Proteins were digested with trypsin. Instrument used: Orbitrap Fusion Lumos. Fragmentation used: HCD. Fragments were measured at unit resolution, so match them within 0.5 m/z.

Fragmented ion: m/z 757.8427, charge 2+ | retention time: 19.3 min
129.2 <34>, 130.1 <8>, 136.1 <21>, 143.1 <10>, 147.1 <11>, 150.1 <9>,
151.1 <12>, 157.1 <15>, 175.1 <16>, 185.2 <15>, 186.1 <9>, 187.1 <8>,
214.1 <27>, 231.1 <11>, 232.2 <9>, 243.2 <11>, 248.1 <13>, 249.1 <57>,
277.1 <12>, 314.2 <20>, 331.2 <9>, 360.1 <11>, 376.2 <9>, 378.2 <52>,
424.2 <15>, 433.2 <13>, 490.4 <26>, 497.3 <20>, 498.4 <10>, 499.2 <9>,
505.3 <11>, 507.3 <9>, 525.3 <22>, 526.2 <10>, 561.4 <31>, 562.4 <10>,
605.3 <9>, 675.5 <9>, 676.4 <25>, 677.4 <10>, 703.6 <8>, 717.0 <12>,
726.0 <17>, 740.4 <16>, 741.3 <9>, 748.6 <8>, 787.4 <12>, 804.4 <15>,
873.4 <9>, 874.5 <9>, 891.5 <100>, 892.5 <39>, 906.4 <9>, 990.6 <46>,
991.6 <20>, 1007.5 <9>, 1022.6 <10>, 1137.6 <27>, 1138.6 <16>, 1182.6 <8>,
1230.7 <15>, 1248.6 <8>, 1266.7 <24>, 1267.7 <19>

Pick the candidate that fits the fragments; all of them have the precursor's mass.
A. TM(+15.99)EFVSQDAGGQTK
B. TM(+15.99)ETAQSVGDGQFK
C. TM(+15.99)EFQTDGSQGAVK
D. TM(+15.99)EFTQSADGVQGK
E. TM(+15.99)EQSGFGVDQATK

Answer: A
Matched b and y ions per candidate: 15 for A, 5 for B, 7 for C, 7 for D and 11 for E.

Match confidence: confident, 99%
Labelled peaks:
- y1-H2O, 129.2
- y1, 147.1
- b2-H2O, 231.1
- y2, 248.1
- b2, 249.1
- b3-H2O, 360.1
- y3, 376.2
- b3, 378.2
- y4, 433.2
- y5, 490.4
- a4, 497.3
- b4-H2O, 507.3
- b4, 525.3
- b4 13C, 526.2
- y6, 561.4
- y6 13C, 562.4
- y7, 676.4
- y7 13C, 677.4
- y8-NH3, 787.4
- y8, 804.4
- y9, 891.5
- y9 13C, 892.5
- y10, 990.6
- y10 13C, 991.6
- b9-H2O, 1007.5
- y11, 1137.6
- y11 13C, 1138.6
- y12-H2O, 1248.6
- y12, 1266.7